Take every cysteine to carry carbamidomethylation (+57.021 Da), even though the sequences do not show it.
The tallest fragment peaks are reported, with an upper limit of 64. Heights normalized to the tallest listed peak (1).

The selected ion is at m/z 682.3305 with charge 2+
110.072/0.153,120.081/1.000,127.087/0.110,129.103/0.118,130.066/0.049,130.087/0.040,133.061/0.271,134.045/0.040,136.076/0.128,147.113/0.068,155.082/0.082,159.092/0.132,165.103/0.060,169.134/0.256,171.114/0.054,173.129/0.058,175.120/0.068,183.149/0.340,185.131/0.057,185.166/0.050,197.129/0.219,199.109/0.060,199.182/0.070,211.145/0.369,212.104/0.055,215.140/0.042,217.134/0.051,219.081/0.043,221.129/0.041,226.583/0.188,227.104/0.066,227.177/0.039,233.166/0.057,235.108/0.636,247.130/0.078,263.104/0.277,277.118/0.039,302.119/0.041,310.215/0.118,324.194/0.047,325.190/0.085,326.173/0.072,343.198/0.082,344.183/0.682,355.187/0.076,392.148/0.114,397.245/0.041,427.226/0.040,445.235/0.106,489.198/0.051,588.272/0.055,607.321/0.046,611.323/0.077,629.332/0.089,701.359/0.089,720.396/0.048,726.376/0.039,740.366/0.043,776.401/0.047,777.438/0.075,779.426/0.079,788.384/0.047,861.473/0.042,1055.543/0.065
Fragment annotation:
mz,ion
120.081,Imm-F
134.045,y1+
169.134,internal PV-CO
171.114,internal TP-CO
183.149,internal PL-CO
197.129,internal PV
199.109,internal TP
211.145,internal PL
219.081,internal SM
227.104,internal EP
235.108,a2+
247.130,y2+
263.104,b2+
277.118,internal FE
310.215,internal PVL
326.173,y3-H2O+
344.183,y3+
392.148,b3+
397.245,internal PVLS
427.226,y4-H2O+
445.235,y4+
489.198,b4+
588.272,b5+
629.332,internal PVLSMT
701.359,b6+
776.401,y7+
788.384,b7+
Best candidate: DFEPVLSMTPLN[+0.9840]
Confidence: strong
Close rivals: none in contention
PTMs: deamidation on N12
Theoretical neutral mass: 1362.6377 Da
Explained intensity: 64%
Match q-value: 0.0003
Species: Arabidopsis thaliana
Neutral mass: 1362.646 Da

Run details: Organism: Arabidopsis thaliana. Sample details: strain: Col-0; genotype: wild type; treatment: 15N metabolic labelling. Digestion protease: trypsin. Which instrument and fragmentation? Orbitrap Exploris 240 and HCD.